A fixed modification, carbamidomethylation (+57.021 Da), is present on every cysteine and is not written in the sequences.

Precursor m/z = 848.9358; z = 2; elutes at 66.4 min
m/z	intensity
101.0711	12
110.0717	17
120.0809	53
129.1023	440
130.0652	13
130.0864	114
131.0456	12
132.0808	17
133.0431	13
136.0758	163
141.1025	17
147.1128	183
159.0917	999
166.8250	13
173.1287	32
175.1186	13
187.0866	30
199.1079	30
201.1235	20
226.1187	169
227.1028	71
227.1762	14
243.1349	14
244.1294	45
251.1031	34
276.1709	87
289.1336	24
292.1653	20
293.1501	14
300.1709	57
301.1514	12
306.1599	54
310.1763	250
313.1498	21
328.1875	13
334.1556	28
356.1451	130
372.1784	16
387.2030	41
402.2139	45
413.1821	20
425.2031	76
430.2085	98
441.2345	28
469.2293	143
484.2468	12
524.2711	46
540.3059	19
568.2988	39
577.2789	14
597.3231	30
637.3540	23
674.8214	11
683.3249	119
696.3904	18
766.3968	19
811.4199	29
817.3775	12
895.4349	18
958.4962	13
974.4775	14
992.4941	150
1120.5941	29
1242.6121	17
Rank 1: [Carbamyl]-SLWFKPEELVDYK
Certainty: 99%
Modifications: carbamylation on the N-terminus | Molecular formula: C81H117N17O23 | Mass error: +3.7 ppm | Intensity explained: 87% | Organism: Homo sapiens | Precursor neutral mass: 1695.857 Da | Order not fixed by the main ion series: none
Ions assigned:
147.1128	y1
310.1763	y2
425.2031	y3
524.2711	y4
637.3540	y5
766.3968	y6
895.4349	y7
992.4941	y8
1120.5941	y9
131.0456	b1
244.1294	b2
430.2085	b3
577.2789	b4
129.1023	y1-H2O
130.0864	y1-NH3
292.1653	y2-H2O
293.1501	y2-NH3
974.4775	y8-H2O
226.1187	b2-H2O
402.2139	a3
199.1079	int(PE-CO)
227.1028	int(PE)
243.1349	int(EL)
276.1709	int(FK)
300.1709	int(LW)
306.1599	int(WF-CO)
328.1875	int(LVD)
334.1556	int(WF)
356.1451	int(PEE)
372.1784	int(EEL)
469.2293	int(PEEL)
568.2988	int(PEELV)
683.3249	int(PEELVD)
120.0809	imm. F
136.0758	imm. Y
159.0917	imm. W

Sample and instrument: The sample originates from Homo sapiens. Sample conditions: clinical group: histologically normal; time: adult; material: monocytes; extract: basic reversed-phase peptide fractionation; method: basic reversed-phase fractionation, LTQ Orbitrap Velos; fraction: 18. The peptide ions were fragmented by HCD.